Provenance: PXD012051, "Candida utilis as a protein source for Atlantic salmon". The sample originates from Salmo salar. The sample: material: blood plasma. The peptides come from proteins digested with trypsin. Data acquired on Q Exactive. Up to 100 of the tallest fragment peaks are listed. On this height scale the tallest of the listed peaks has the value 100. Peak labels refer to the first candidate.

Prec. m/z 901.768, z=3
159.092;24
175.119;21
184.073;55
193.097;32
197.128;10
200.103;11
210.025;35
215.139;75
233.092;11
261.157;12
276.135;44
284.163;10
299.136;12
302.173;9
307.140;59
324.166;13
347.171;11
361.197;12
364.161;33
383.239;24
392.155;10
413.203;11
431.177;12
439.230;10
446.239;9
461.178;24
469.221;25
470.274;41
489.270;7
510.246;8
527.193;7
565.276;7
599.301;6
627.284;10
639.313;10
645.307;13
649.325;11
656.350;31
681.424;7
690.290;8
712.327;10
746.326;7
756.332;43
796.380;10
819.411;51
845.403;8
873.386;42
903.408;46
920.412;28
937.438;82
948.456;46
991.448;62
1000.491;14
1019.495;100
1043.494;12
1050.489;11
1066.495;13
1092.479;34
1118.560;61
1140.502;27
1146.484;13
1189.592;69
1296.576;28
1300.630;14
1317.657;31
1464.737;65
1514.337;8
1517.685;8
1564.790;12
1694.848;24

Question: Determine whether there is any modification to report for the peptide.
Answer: No, there is none to report.

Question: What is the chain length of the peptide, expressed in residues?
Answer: Residues: 25.

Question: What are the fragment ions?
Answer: 159.092: imm W | 197.128: internal TI-H2O | 200.103: internal QA | 215.139: internal TI | 276.135: internal FQ | 284.163: internal STI-H2O | 302.173: internal STI | 324.166: internal SHV | 347.171: internal FQA | 364.161: a5+ | 383.239: y3+ | 392.155: b5+ | 446.239: internal VFQA | 461.178: b6-H2O+ | 470.274: y4+ | 510.246: y8++ | 656.350: y5+ | 690.290: b8-H2O+ | 819.411: y6+ | 948.456: y7+ | 991.448: b11-H2O+ | 1019.495: y8+ | 1118.560: y9+ | 1140.502: b12+ | 1189.592: y10+ | 1300.630: y11-NH3+ | 1317.657: y11+ | 1464.737: y12+ | 1694.848: y14+

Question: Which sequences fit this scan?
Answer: GGGYGSTQSTIMVFQAVAEYWSHVK, 99%